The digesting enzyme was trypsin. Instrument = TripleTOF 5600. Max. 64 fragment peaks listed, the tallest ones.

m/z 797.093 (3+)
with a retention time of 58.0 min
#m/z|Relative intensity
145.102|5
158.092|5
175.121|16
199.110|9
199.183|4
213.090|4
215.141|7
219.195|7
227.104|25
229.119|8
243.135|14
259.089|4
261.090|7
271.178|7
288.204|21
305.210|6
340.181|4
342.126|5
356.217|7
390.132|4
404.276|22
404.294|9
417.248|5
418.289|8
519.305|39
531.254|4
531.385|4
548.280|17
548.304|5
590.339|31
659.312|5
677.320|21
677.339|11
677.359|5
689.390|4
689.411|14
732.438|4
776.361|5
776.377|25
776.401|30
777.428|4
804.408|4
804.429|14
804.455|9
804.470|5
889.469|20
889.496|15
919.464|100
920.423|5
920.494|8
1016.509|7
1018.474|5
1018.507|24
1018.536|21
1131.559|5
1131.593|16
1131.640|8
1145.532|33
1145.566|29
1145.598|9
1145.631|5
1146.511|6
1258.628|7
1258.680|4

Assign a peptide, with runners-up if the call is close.
* (+304.21)-VDAVDDPELLELVEMELR (confident, 99%)

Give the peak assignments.
158.092 = y1-NH3, 175.121 = y1, 261.090 = EM internal, 271.178 = y2-NH3, 288.204 = y2, 305.210 = whole tag, 340.181 = PEL internal, 342.126 = DPE internal, 356.217 = ELL internal, 390.132 = EME internal, 404.276 = b1, 417.248 = y3, 519.305 = b2, 531.254 = y4-NH3, 548.280 = y4, 590.339 = b3, 659.312 = y5-H2O, 677.320 = y5, 689.411 = b4, 776.401 = y6, 804.429 = b5, 889.469 = y7, 919.464 = b6, 1016.509 = b7, 1018.536 = y8, 1131.593 = y9, 1145.566 = b8, 1258.628 = b9

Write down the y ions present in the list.
y1, y2, y3, y4, y5, y6, y7, y8 and y9.